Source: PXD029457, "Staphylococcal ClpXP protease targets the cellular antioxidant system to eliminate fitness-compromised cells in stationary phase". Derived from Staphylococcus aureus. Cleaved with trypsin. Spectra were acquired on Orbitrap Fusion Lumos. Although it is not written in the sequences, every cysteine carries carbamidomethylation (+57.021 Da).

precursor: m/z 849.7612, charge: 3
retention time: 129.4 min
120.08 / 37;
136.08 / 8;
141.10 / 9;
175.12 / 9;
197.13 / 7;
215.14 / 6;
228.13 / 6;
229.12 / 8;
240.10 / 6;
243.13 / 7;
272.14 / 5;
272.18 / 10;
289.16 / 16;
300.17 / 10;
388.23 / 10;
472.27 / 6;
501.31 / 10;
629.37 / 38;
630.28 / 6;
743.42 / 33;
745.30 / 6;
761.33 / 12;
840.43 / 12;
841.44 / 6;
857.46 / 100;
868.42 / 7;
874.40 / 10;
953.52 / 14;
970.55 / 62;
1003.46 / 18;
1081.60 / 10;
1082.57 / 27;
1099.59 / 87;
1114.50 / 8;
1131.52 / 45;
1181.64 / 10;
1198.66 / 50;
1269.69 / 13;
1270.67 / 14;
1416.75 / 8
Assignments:
ion	m/z
y1+ +R	175.12
y2+ +N	289.16
y3+ +V	388.23
y4+ +L	501.31
y6+ +GA	629.37
y7+ +N	743.42
y8+ +N	857.46
y9+ +I	970.55
y10+ +E	1099.59
y11+ +V	1198.66
y12+ +A	1269.69
y13+ +F	1416.75
b2+ +LW	300.17
b5+ +SQD	630.28
b6+ +M	761.33
b7+ +L	874.40
b8+ +E	1003.46
b9+ +Q	1131.52
y2-NH3+	272.14
y8-NH3+	840.43
y9-NH3+	953.52
y10-H2O+	1081.60
y10-NH3+	1082.57
y11-NH3+	1181.64
b9-NH3+	1114.50
a2+	272.18
internal-LE-CO	215.14
internal-IN	228.13
internal-VE	229.12
internal-LE	243.13
immonium F	120.08
Proposed peptides:
* LWSQDMLEQFAVEINNGALVNR (0.99)
Modified residues: none | Molecular formula: C112H175N31O35S | Theoretical neutral mass: 2546.2588 Da | Precursor mass error: +1.2 ppm | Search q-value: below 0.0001 | Precursor neutral mass: 2546.262 Da